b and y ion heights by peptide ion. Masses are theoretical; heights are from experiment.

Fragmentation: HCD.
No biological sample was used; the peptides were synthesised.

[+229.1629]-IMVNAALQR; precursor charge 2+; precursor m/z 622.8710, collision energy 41
175.12 (940) y1
303.18 (150) y2
343.25 (620) b1
416.26 (70) y3
474.29 (760) b2
487.30 (90) y4
558.34 (120) y5
573.36 (490) b3
672.38 (190) y6
687.41 (1000) b4
758.44 (790) b5
771.45 (200) y7
829.48 (590) b6
902.49 (510) y8
942.56 (70) b7

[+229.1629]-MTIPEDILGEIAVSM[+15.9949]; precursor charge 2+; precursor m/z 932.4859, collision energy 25
166.05 (188) y1
253.09 (1000) y2
352.15 (325) y3
361.21 (13) b1
423.19 (288) y4
462.26 (25) b2
536.27 (113) y5
575.34 (525) b3
722.34 (50) y7
801.44 (50) b5
835.42 (25) y8
916.46 (237) b6
1029.55 (500) b7
1142.63 (425) b8
1199.65 (125) b9
1289.63 (62) y12
1328.70 (500) b10
1441.78 (388) b11
1512.82 (388) b12
1611.89 (350) b13

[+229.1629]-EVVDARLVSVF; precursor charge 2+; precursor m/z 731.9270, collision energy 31
166.09 (106) y1
265.15 (21) y2
359.21 (128) b1
450.26 (85) b6(2+)
458.28 (192) b2
506.80 (362) b7(2+)
556.34 (64) b8(2+)
557.35 (64) b3
599.85 (277) b9(2+)
649.39 (468) b10(2+)
672.38 (894) b4
743.41 (21) b5
791.48 (1000) y7
899.51 (43) b6
906.50 (64) y8
1005.57 (85) y9
1104.64 (128) y10
1198.70 (43) b9

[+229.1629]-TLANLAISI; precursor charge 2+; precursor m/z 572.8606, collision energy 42
132.10 (100) y1
219.13 (200) y2
331.22 (70) b1
444.30 (140) b2
515.34 (220) b3
516.34 (30) y5
629.38 (1000) b4
630.38 (210) y6
742.47 (400) b5
813.50 (280) b6
814.50 (80) y8

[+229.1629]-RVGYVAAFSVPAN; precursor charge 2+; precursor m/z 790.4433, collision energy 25
133.06 (31) y1
204.10 (46) y2
301.15 (1000) y3
400.22 (31) y4
473.79 (15) b7(2+)
547.32 (62) b8(2+)
590.84 (246) b9(2+)
640.37 (477) b10(2+)
688.90 (46) b11(2+)
724.42 (138) b12(2+)
875.53 (15) b6
946.57 (15) b7
1093.64 (31) b8
1180.67 (31) b9
1279.74 (261) b10